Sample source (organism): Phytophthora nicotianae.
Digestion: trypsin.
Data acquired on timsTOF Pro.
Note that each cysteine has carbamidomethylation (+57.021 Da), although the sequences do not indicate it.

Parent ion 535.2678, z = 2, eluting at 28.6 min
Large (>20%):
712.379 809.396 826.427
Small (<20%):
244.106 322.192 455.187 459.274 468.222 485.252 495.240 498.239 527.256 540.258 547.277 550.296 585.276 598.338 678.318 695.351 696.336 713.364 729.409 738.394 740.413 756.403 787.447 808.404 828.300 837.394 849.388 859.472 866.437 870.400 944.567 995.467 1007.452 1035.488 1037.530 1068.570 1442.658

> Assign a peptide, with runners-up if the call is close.
1. GWNNLYFR 0.99

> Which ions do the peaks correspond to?
244.11: b2
322.19: y2
468.22: y3-NH3
485.25: y3
498.24: y7-NH3++
585.28: b5
598.34: y4
695.35: y5-NH3
712.38: y5
809.40: y6-NH3
826.43: y6
995.47: y7-NH3

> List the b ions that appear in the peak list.
b2 and b5.